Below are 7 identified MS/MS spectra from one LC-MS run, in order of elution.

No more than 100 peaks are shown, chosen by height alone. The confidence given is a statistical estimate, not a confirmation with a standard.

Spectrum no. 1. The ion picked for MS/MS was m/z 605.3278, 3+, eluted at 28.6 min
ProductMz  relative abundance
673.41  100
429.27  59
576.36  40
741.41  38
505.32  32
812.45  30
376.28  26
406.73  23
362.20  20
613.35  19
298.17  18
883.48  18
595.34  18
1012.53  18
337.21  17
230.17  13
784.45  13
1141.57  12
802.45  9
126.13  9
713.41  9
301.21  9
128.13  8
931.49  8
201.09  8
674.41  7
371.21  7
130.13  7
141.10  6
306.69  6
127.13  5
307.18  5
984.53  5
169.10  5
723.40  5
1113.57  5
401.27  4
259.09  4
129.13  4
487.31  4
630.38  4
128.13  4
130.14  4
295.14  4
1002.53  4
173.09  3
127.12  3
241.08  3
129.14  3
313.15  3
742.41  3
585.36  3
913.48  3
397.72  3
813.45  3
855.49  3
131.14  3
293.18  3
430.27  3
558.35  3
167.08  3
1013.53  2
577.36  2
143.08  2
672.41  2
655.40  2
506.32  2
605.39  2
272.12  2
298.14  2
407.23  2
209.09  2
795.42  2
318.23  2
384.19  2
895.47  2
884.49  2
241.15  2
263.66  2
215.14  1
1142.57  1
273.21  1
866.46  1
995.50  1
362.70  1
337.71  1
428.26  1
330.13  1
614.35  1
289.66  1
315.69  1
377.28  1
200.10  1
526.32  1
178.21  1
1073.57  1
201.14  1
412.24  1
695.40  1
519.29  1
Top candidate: [TMT6plex]-AQPSQAAEEPAEK[TMT6plex]
Confidence: almost certain, 99%
Modified residues: a TMT 6/10/11-plex tag on the N-terminus and a TMT 6/10/11-plex tag on K13; Explained intensity: 85%; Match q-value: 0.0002; Taxon: Mus musculus; Measured neutral mass: 1812.962 Da
Annotated peaks:
tag reporter	126.13
tag reporter	127.12
tag reporter	127.13
tag reporter	128.13
tag reporter	128.13
tag reporter	129.13
tag reporter	129.14
tag reporter	130.13
tag reporter	130.14
tag reporter	131.14
int. PA-CO	141.10
int. AA	143.08
int. PA	169.10
int. AE-CO	173.09
int. QA	200.10
int. AE	201.09
tag ion	230.17
int. EE-H2O	241.08
int. EE	259.09
int. AAE	272.12
a1	273.21
int. QPS-H2O	295.14
int. EPA	298.14
b1	301.21
int. QPS	313.15
int. AEE	330.13
y4^2	337.21
y4^2 iso1	337.71
y1	376.28
y1 iso1	377.28
int. PSQA	384.19
a2	401.27
b2-NH3	412.24
b2	429.27
b2 iso1	430.27
y2-H2O	487.31
y2	505.32
y2 iso1	506.32
b3	526.32
y3-H2O	558.35
y3	576.36
y3 iso1	577.36
a4	585.36
b4-H2O	595.34
b4	613.35
b4 iso1	614.35
y4-H2O	655.40
y4	673.41
y4 iso1	674.41
a5	713.41
b5-H2O	723.40
b5	741.41
b5 iso1	742.41
y5-H2O	784.45
b6-NH3	795.42
y5	802.45
b6	812.45
b6 iso1	813.45
a7	855.49
b7-NH3	866.46
b7	883.48
b7 iso1	884.49
y6-H2O	913.48
y6	931.49
a8	984.53
b8-NH3	995.50
y7	1002.53
b8	1012.53
b8 iso1	1013.53
y8	1073.57
a9	1113.57
b9	1141.57
b9 iso1	1142.57

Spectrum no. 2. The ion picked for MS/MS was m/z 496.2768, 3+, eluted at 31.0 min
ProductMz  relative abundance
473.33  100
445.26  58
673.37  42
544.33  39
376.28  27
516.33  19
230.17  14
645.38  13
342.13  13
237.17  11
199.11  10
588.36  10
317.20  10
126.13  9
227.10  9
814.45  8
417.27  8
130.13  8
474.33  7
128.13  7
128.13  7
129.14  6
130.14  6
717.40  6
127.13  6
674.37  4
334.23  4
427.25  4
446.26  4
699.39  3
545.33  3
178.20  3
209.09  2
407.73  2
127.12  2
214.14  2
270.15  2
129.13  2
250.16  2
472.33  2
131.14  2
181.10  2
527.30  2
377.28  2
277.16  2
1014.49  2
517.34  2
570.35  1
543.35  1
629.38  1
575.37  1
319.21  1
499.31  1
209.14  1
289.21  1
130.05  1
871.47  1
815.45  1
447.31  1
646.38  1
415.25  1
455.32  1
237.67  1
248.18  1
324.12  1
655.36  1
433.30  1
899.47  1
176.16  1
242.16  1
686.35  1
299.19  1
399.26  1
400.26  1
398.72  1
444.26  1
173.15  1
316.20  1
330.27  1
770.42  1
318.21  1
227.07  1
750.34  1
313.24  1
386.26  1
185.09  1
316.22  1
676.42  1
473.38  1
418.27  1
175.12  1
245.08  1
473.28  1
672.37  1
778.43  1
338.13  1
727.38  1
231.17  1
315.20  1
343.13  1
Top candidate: [TMT6plex]-SQVEPEDPK[TMT6plex]
Confidence: almost certain, 99%
Modified residues: a TMT 6/10/11-plex tag on the N-terminus and a TMT 6/10/11-plex tag on K9; Explained intensity: 91%; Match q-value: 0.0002; Taxon: Mus musculus; Measured neutral mass: 1485.809 Da
Annotated peaks:
tag reporter	126.13
tag reporter	127.12
tag reporter	127.13
tag reporter	128.13
tag reporter	128.13
tag reporter	129.13
tag reporter	129.14
tag reporter	130.13
tag reporter	130.14
tag reporter	131.14
int. EP-CO	199.11
int. EP-H2O	209.09
int. ED-H2O	227.07
int. EP	227.10
tag ion	230.17
tag ion iso1	231.17
y2^2	237.17
y2^2 iso1	237.67
int. ED	245.08
a1	289.21
b1	317.20
int. PED-H2O	324.12
int. PED	342.13
int. PED iso1	343.13
y1	376.28
y1 iso1	377.28
y5-H2O^2	398.72
y5^2	407.73
a2	417.27
a2 iso1	418.27
b2-H2O	427.25
b2	445.26
b2 iso1	446.26
y2-H2O	455.32
y2	473.33
y2 iso1	474.33
a3	516.33
a3 iso1	517.34
b3-NH3	527.30
b3	544.33
b3 iso1	545.33
y3-H2O	570.35
y3	588.36
a4	645.38
a4 iso1	646.38
b4-H2O	655.36
b4	673.37
b4 iso1	674.37
y4-H2O	699.39
y4	717.40
b5	770.42
y5	814.45
y5 iso1	815.45
a6	871.47
b6	899.47
b7	1014.49

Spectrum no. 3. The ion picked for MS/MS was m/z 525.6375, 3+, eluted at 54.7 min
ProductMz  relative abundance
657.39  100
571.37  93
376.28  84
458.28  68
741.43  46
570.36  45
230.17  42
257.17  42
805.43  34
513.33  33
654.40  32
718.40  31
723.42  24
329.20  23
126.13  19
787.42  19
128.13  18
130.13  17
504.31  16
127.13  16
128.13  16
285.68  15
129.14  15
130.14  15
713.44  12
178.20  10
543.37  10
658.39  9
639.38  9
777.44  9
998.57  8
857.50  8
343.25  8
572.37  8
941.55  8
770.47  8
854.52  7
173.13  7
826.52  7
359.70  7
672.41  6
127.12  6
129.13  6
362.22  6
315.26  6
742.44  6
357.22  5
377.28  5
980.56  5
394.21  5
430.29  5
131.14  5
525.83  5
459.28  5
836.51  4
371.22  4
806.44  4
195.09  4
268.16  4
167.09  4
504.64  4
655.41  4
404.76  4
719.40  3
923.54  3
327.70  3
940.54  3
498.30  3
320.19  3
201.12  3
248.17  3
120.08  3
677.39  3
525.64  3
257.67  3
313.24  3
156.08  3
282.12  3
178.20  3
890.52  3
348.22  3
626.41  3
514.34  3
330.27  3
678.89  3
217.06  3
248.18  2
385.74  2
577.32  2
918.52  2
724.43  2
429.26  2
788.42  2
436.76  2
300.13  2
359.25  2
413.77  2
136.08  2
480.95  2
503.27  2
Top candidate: [TMT6plex]-IDLM[Oxidation]SISGHK[TMT6plex]
Confidence: almost certain, 99%
Modified residues: a TMT 6/10/11-plex tag on the N-terminus, oxidation on M4 and a TMT 6/10/11-plex tag on K10; Explained intensity: 86%; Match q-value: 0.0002; Taxon: Mus musculus; Measured neutral mass: 1573.891 Da
Annotated peaks:
tag reporter	126.13
tag reporter	127.12
tag reporter	127.13
tag reporter	128.13
tag reporter	128.13
tag reporter	129.13
tag reporter	129.14
tag reporter	130.13
tag reporter	130.14
tag reporter	131.14
int. GH-CO	167.09
int. SI-CO	173.13
int. GH	195.09
int. SI	201.12
tag ion	230.17
y2^2	257.17
y2^2 iso1	257.67
int. SGH	282.12
y3^2	285.68
a1	315.26
y4-H2O^2	320.19
y4^2	329.20
b1	343.25
y1-NH3	359.25
y1	376.28
y1 iso1	377.28
y5^2	385.74
y6^2	429.26
a2	430.29
b2	458.28
b2 iso1	459.28
p-CH4SO^3	504.31
p-CH4SO^3 iso1	504.64
y2	513.33
y2 iso1	514.34
p^3	525.64
a3	543.37
y3	570.36
b3	571.37
b3 iso1	572.37
y4-H2O	639.38
b4-CH4SO	654.40
b4-CH4SO iso1	655.41
y4	657.39
y4 iso1	658.39
b4	718.40
b4 iso1	719.40
b5-CH4SO	741.43
b5-CH4SO iso1	742.44
y5	770.47
a5	777.44
b5-H2O	787.42
b5-H2O iso1	788.42
b5	805.43
b5 iso1	806.44
b6-CH4SO	854.52
y6	857.50
a6	890.52
b6	918.52
y7-CH4SO	940.54
b7-CH4SO	941.55
b8-CH4SO	998.57

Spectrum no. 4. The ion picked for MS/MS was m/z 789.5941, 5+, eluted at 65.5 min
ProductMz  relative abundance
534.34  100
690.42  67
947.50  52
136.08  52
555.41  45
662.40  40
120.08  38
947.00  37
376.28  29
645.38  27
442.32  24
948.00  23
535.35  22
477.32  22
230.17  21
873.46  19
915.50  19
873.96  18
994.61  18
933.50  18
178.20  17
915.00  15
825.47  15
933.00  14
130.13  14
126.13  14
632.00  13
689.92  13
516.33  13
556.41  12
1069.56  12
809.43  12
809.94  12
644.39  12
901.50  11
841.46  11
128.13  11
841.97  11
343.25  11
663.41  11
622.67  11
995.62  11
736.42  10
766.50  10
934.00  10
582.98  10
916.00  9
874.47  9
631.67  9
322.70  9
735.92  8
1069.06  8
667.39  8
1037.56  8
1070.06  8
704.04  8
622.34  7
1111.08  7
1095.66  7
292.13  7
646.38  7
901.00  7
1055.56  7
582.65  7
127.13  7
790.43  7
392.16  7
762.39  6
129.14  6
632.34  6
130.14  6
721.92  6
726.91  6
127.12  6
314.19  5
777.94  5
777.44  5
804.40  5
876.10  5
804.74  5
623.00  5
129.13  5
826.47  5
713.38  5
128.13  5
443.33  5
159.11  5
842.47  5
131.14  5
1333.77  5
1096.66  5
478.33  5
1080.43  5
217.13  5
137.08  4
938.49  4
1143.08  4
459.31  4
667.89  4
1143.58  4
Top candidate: [TMT6plex]-LVLPGGIDTHTHM[Oxidation]QFPFM[Oxidation]GSQSVDDFYQGTK[TMT6plex]
Confidence: almost certain, 99%
Modified residues: a TMT 6/10/11-plex tag on the N-terminus, oxidation on M13, oxidation on M18 and a TMT 6/10/11-plex tag on K31; Explained intensity: 72%; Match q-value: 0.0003; Taxon: Mus musculus; Measured neutral mass: 3942.934 Da
Annotated peaks:
F immonium	120.08
tag reporter	126.13
tag reporter	127.12
tag reporter	127.13
tag reporter	128.13
tag reporter	128.13
tag reporter	129.13
tag reporter	129.14
tag reporter	130.13
tag reporter	130.14
tag reporter	131.14
Y immonium	136.08
Y immonium iso1	137.08
tag ion	230.17
int. YQ	292.13
y4-H2O^2	322.70
b1	343.25
y1	376.28
int. PFM[Oxidation]	392.16
b2	442.32
b2 iso1	443.33
y2-H2O	459.31
y2	477.32
y2 iso1	478.33
y3-H2O	516.33
y3	534.34
y3 iso1	535.35
b3	555.41
b3 iso1	556.41
b14^3	582.65
b14^3 iso1	582.98
b15^3	631.67
b15^3 iso1	632.00
b15^3 iso2	632.34
y4-H2O	644.39
y4-NH3	645.38
y4-NH3 iso1	646.38
y4	662.40
y4 iso1	663.41
b11^2	667.39
b11^2 iso1	667.89
b12-H2O^2	726.91
b12^2	735.92
b12^2 iso1	736.42
b6	766.50
b13^2	809.43
b13^2 iso1	809.94
y5	825.47
y5 iso1	826.47
b14^2	873.46
b14^2 iso1	873.96
b14^2 iso2	874.47
b15^2	947.00
b15^2 iso1	947.50
b15^2 iso2	948.00
b8	994.61
b8 iso1	995.62
b17^2	1069.06
y7-H2O	1069.56
b9	1095.66
b9 iso1	1096.66
b11	1333.77

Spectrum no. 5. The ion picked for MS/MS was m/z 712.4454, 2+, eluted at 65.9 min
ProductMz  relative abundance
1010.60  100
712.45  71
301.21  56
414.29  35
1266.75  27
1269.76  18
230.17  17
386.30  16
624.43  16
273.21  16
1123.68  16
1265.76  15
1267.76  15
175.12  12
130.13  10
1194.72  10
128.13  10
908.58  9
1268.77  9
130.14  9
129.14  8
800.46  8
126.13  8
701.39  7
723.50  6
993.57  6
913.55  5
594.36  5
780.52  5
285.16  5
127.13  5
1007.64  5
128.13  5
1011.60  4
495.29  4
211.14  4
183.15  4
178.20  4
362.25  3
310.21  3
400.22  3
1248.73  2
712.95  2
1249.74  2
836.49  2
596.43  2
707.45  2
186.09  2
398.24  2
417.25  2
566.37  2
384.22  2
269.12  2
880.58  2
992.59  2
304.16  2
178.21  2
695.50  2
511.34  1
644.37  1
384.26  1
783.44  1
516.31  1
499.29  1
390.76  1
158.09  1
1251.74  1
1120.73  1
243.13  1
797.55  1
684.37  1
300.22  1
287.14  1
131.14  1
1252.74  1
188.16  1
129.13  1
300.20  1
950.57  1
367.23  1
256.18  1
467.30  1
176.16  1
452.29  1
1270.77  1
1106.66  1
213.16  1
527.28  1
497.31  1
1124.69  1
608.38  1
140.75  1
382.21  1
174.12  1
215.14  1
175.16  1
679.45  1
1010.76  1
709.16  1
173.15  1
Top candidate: [TMT6plex]-AIPIVGQVLER
Confidence: almost certain, 99%
Modified residues: a TMT 6/10/11-plex tag on the N-terminus; Explained intensity: 79%; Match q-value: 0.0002; Taxon: Mus musculus; Measured neutral mass: 1422.876 Da
Annotated peaks:
tag reporter	126.13
tag reporter	127.13
tag reporter	128.13
tag reporter	128.13
tag reporter	129.13
tag reporter	129.14
tag reporter	130.13
tag reporter	130.14
tag reporter	131.14
y1-NH3	158.09
y1	175.12
int. IP-CO	183.15
int. GQ	186.09
int. IP	211.14
int. IV	213.16
int. LE-CO	215.14
tag ion	230.17
int. LE	243.13
a1	273.21
int. VGQ	285.16
y2-NH3	287.14
b1	301.21
y2	304.16
int. PIV	310.21
int. PIVG	367.23
int. VGQV	384.22
a2	386.30
int. IVGQ	398.24
y3-NH3	400.22
b2	414.29
y3	417.25
int. PIVGQ	495.29
y4-NH3	499.29
b3	511.34
y4	516.31
int. PIVGQV	594.36
a4	596.43
b4	624.43
y5	644.37
y6-NH3	684.37
a5	695.50
y6	701.39
p^2	712.45
p^2 iso1	712.95
b5	723.50
b6	780.52
y7-NH3	783.44
y7	800.46
a7	880.58
b7	908.58
y8	913.55
y9-H2O	992.59
y9-NH3	993.57
b8	1007.64
y9	1010.60
y9 iso1	1011.60
y10-NH3	1106.66
b9	1120.73
y10	1123.68
y10 iso1	1124.69

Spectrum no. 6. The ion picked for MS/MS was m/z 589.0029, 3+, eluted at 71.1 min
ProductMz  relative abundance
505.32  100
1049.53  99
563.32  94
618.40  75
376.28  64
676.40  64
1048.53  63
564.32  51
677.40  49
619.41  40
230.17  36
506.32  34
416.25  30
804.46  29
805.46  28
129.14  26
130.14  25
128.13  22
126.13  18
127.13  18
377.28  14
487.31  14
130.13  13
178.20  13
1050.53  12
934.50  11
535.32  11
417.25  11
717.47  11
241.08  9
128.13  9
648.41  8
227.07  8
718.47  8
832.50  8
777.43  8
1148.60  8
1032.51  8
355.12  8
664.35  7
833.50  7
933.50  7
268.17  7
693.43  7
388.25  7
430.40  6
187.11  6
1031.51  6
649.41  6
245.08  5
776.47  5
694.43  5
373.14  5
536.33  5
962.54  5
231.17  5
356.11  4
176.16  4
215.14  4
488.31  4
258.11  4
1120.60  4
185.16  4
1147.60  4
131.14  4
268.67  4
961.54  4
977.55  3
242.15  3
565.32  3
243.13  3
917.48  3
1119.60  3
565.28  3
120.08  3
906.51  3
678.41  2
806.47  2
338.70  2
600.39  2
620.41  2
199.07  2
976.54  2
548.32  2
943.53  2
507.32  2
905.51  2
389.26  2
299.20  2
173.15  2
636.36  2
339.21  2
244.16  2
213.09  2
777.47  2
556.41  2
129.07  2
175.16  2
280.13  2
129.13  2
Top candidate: [TMT6plex]-WFLQEDVLEK[TMT6plex]
Confidence: almost certain, 99%
Modified residues: a TMT 6/10/11-plex tag on the N-terminus and a TMT 6/10/11-plex tag on K10; Explained intensity: 81%; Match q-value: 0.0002; Taxon: Mus musculus; Measured neutral mass: 1763.987 Da
Annotated peaks:
F immonium	120.08
tag reporter	126.13
tag reporter	127.13
tag reporter	128.13
tag reporter	128.13
tag reporter	129.13
tag reporter	129.14
tag reporter	130.13
tag reporter	130.14
tag reporter	131.14
int. LE-CO	215.14
int. ED-H2O	227.07
tag ion	230.17
tag ion iso1	231.17
int. LQ	242.15
int. LE	243.13
y2-H2O^2	244.16
int. ED	245.08
int. QE	258.11
int. QED-H2O	355.12
int. QED	373.14
y1	376.28
y1 iso1	377.28
a1	388.25
a1 iso1	389.26
b1	416.25
b1 iso1	417.25
y2-H2O	487.31
y2-H2O iso1	488.31
y2	505.32
y2 iso1	506.32
y2 iso2	507.32
a2	535.32
a2 iso1	536.33
b2	563.32
b2 iso1	564.32
b2 iso2	565.32
y3-H2O	600.39
y3	618.40
y3 iso1	619.41
y3 iso2	620.41
a3	648.41
a3 iso1	649.41
b3	676.40
b3 iso1	677.40
b3 iso2	678.41
y4	717.47
y4 iso1	718.47
a4	776.47
a4 iso1	777.47
b4	804.46
b4 iso1	805.46
b4 iso2	806.47
y5	832.50
y5 iso1	833.50
a5	905.51
b5	933.50
y6-H2O	943.53
y6	961.54
b6-NH3	1031.51
b6-NH3 iso1	1032.51
b6	1048.53
a7	1119.60
b7	1147.60

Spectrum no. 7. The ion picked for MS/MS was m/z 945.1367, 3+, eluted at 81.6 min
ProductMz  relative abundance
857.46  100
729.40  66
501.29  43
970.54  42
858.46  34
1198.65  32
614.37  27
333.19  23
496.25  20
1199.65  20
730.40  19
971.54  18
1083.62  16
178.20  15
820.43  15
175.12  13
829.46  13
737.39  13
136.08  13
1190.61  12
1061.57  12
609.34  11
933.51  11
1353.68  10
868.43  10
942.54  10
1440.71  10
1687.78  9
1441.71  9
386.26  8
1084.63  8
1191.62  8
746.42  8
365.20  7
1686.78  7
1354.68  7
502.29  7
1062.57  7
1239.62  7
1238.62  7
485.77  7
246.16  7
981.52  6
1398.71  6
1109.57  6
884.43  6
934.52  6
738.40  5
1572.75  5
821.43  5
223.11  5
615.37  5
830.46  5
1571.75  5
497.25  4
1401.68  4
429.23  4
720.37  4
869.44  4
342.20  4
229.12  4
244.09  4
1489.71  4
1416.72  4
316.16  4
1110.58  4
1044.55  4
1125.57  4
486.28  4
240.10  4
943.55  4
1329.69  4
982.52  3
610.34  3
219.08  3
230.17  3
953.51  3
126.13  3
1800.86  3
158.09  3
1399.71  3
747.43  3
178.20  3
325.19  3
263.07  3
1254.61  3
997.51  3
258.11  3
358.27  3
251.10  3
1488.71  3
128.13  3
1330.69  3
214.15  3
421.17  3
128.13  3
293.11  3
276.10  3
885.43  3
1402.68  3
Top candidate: [TMT6plex]-GVDLDQLLDM[Oxidation]SYEQLMQLYSAR
Confidence: highly likely, 95%
Modified residues: a TMT 6/10/11-plex tag on the N-terminus and oxidation on M10; Explained intensity: 78%; Taxon: Mus musculus; Measured neutral mass: 2832.388 Da
Annotated peaks:
tag reporter	126.13
tag reporter	128.13
tag reporter	128.13
Y immonium	136.08
y1-NH3	158.09
y1	175.12
int. SY-CO	223.11
int. DL	229.12
tag ion	230.17
int. EQ-H2O	240.10
int. DQ	244.09
y2	246.16
int. SY	251.10
int. EQ	258.11
int. DM[Oxidation]	263.07
int. YE	293.11
y3-NH3	316.16
y3	333.19
int. LLD	342.20
a2	358.27
b2	386.26
int. YEQ	421.17
int. LMQL	486.28
y4	496.25
y4 iso1	497.25
b3	501.29
b3 iso1	502.29
y5	609.34
y5 iso1	610.34
b4	614.37
b4 iso1	615.37
y6-NH3	720.37
b5	729.40
b5 iso1	730.40
y6	737.39
y6 iso1	738.40
a6	829.46
a6 iso1	830.46
b6	857.46
b6 iso1	858.46
y7	868.43
y7 iso1	869.44
a7	942.54
a7 iso1	943.55
b7-NH3	953.51
b7	970.54
b7 iso1	971.54
y8	981.52
y8 iso1	982.52
b8	1083.62
b8 iso1	1084.63
y9	1109.57
y9 iso1	1110.58
b9	1198.65
b9 iso1	1199.65
y10	1238.62
y10 iso1	1239.62
y11	1401.68
y11 iso1	1402.68
y12	1488.71
y12 iso1	1489.71
y13-CH4SO	1571.75
y13-CH4SO iso1	1572.75
y14-CH4SO	1686.78
y14-CH4SO iso1	1687.78

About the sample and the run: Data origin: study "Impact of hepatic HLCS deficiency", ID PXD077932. Derived from Mus musculus. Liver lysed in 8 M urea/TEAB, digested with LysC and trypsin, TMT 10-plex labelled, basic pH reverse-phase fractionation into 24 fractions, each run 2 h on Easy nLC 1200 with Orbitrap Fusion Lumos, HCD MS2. Sample conditions: run type: fraction series; material: liver; genotype: Hlcs floxed; time: 24 h fasted; tmt mix: eGFP-injected control and iCre-injected Hlcs liver knockout; fraction: 10. Protease: trypsin. The mass spectrometer used was Orbitrap Fusion Lumos, with HCD as the fragmentation method.